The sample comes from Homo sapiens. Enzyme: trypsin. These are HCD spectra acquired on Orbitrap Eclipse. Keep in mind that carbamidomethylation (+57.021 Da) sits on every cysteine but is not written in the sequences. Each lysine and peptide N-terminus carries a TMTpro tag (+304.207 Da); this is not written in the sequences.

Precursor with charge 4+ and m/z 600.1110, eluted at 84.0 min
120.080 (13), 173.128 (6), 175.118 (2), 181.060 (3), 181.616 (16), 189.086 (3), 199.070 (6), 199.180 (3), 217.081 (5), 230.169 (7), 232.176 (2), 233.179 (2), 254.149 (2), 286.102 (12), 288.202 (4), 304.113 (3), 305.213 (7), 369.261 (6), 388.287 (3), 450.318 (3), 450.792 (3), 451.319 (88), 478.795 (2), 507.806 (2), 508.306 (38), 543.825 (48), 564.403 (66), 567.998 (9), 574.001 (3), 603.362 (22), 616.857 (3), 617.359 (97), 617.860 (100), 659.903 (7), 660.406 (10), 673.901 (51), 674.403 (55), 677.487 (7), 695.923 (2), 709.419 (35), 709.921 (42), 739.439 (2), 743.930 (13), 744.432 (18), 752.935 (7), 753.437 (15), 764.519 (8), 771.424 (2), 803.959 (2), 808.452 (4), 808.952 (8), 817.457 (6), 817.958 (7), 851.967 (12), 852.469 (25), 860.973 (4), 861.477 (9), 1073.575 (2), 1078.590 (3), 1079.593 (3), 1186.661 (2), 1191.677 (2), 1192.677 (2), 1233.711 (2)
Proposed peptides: {"KYDAFLASESLIK": "99%"}
Molecular formula: C93[13C]21H184N18[15N]6O30; Monoisotopic mass: 2396.4137 Da; Mass error: +0.5 ppm
Peak assignments: 120.080 (imm. F), 189.086 (internal-SE-CO), 199.070 (internal-SE-H2O), 217.081 (internal-SE), 286.102 (internal-SES-H2O), 304.113 (internal-SES), 305.213 (tag ion), 369.261 (b1²⁺), 450.792 (b2²⁺), 451.319 (y1), 508.306 (b3²⁺), 543.825 (b4²⁺), 564.403 (y2), 617.359 (b5²⁺), 617.860 (b5²⁺ iso1), 673.901 (b6²⁺), 674.403 (b6²⁺ iso1), 677.487 (y3), 709.419 (b7²⁺), 709.921 (b7²⁺ iso1), 743.930 (b8-H2O²⁺), 744.432 (b8-H2O²⁺ iso1), 752.935 (b8²⁺), 764.519 (y4), 808.452 (b9-H2O²⁺), 817.457 (b9²⁺), 817.958 (b9²⁺ iso1), 851.967 (b10-H2O²⁺), 852.469 (b10-H2O²⁺ iso1), 860.973 (b10²⁺), 1233.711 (b5)